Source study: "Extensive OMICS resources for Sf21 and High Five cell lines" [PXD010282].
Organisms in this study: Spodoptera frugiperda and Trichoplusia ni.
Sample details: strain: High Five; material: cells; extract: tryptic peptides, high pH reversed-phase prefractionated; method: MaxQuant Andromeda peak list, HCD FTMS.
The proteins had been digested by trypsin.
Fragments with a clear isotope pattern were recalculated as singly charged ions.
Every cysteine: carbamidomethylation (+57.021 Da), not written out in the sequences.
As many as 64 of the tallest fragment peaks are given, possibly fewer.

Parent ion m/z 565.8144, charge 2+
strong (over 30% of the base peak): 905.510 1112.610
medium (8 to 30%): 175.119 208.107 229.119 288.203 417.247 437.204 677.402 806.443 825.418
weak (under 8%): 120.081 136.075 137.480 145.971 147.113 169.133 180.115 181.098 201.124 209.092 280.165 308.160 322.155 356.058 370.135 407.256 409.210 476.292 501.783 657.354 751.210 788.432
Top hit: QPVELFELR, 99%
PTMs: none
Precursor mass error: +1.0 ppm
Intensity explained: 56%
Bond coverage: 7 of 8
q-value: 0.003
Observed mass: 1129.614 Da
Assignments:
| m/z | ion |
|---|---|
| 905.510 | y7 |
| 806.443 | y6 |
| 677.402 | y5 |
| 288.203 | y2 |
| 208.107 | b2-H2O |
| 229.119 | internal VE |
| 417.247 | y3 |
| 437.204 | b4-NH3 |
| 825.418 | b7-H2O |
| 175.119 | y1 |
| 209.092 | b2-NH3 |
| 788.432 | y6-H2O |
| 201.124 | internal VE-CO |
| 308.160 | b3-NH3 |
| 120.081 | F immonium |
| 501.783 | y8^2 |